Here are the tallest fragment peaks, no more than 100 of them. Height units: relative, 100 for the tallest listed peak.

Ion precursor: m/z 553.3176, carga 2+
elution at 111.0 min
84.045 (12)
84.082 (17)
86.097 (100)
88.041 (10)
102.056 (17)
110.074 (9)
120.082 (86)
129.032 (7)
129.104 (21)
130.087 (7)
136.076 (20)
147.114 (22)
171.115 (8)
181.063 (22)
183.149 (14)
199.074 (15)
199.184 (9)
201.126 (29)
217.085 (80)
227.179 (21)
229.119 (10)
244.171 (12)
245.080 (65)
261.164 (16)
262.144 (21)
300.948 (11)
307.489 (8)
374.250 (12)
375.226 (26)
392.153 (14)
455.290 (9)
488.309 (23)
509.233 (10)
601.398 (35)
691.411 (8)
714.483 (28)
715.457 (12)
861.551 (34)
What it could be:
1. DEFLLLLDK (99%)
Modifications: none
Molecular formula: C52H84N10O16
Monoisotopic mass: 1104.6067 Da
Matched intensity: 82%
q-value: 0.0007
Precursor neutral mass: 1104.621 Da
Order taken from the database: D1-E2
Fragment annotation: 84.045 [immonium E-H2O], 84.082 [immonium K-NH3], 86.097 [immonium L/I], 88.041 [a(1)], 102.056 [immonium E], 120.082 [immonium F], 129.104 [y(1)-H2O], 130.087 [y(1)-NH3], 147.114 [y(1)], 199.184 [int LL-CO], 201.126 [int LD-CO], 217.085 [a(2)], 227.179 [int LL], 229.119 [int LD], 245.080 [b(2)], 261.164 [int FL], 262.144 [y(2)], 374.250 [int FLL], 375.226 [y(3)], 392.153 [b(3)], 455.290 [int LLLD], 488.309 [y(4)], 601.398 [y(5)], 714.483 [y(6)], 861.551 [y(7)]

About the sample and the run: Species of origin: Homo sapiens. Sample details: strain: HK-2; material: cells. The digest was prepared with trypsin. Data were collected with HCD fragmentation on Q Exactive.